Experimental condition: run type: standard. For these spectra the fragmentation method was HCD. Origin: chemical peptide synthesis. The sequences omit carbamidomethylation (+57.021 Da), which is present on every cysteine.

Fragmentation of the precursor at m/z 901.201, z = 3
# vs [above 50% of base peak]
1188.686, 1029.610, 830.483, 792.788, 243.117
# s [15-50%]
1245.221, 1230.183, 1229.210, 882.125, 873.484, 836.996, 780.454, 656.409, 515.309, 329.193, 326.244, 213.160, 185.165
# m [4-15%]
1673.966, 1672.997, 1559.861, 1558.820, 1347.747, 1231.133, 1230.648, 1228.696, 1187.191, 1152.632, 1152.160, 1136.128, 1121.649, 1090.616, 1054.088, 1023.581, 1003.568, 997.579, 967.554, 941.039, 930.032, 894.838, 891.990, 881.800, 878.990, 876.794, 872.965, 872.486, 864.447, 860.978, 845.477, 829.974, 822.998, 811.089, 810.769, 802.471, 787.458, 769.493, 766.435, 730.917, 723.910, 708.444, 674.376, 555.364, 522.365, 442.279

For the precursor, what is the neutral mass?
Taking the proton mass 1.00728 off the m/z and then multiplying by 3 gives 2700.581 Da.

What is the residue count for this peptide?
Peptide length = 23 residues.

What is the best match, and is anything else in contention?
1. IVLPVWLNYYGKLLPYLTLLPGR, confident

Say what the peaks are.
329.193 -> y3, 442.279 -> y4, 555.364 -> y5, 656.409 -> y6, 769.493 -> y7, 1029.610 -> y9, 515.309 -> y9(2+), 941.039 -> y16(2+), 997.579 -> y17(2+), 1090.616 -> y18(2+), 1188.686 -> y20(2+), 792.788 -> y20(3+), 1245.221 -> y21(2+), 830.483 -> y21(3+), 213.160 -> b2, 326.244 -> b3, 522.365 -> b5, 708.444 -> b6, 723.910 -> b12(2+), 780.454 -> b13(2+), 1672.997 -> b14, 836.996 -> b14(2+), 1121.649 -> b19-H2O(2+), 185.165 -> a2